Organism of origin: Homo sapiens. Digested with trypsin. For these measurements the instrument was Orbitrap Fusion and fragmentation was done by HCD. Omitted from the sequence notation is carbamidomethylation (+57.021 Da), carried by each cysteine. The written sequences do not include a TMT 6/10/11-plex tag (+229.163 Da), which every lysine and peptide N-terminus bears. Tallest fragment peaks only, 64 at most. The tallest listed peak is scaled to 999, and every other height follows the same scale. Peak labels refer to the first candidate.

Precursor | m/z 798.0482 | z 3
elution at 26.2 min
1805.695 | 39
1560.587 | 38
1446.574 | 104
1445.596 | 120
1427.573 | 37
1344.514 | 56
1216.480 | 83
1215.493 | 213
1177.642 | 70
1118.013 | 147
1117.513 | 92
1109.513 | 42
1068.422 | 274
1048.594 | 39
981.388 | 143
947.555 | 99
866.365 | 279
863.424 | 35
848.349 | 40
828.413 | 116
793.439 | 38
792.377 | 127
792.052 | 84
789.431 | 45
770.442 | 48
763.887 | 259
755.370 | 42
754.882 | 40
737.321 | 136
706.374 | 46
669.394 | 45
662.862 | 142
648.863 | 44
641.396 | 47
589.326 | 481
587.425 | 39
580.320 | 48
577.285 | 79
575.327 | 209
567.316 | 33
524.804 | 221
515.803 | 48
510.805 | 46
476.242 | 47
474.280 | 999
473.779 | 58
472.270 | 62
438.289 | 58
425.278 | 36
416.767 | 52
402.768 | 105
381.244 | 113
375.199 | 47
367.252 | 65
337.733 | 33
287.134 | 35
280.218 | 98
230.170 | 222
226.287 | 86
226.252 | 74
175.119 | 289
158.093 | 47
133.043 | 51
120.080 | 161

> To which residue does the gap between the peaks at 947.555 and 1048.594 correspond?
The gap equals 101.039 and corresponds to threonine (T), which has a residue mass of 101.048.

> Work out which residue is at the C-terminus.
Arginine (R)

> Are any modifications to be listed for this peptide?
None.

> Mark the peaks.
- 120.080: Imm-F
- 133.043: Imm-C(cam)
- 158.093: y1-NH3
- 175.119: y1
- 230.170: cleaved tag
- 287.134: y2-NH3
- 337.733: b2++
- 375.199: y3
- 381.244: b3++
- 416.767: b4++
- 474.280: b5++
- 476.242: y4
- 515.803: b6-H2O++
- 524.804: b6++
- 577.285: y5
- 580.320: b7-H2O++
- 587.425: b1
- 589.326: b7++
- 662.862: b8++
- 706.374: b9++
- 737.321: y6
- 754.882: b10-H2O++
- 755.370: b10-NH3++
- 763.887: b10++
- 792.052: parent-H2O+++
- 792.377: parent-NH3+++
- 828.413: b11++
- 848.349: y7-H2O
- 866.365: y7
- 947.555: b5
- 981.388: y8
- 1048.594: b6
- 1068.422: y9
- 1109.513: b16++
- 1177.642: b7
- 1215.493: y10
- 1344.514: y11
- 1427.573: y12-H2O
- 1445.596: y12
- 1560.587: y13
- 1805.695: y16

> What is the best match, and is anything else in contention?
1. KSSADTEFSDECTTAER - 99%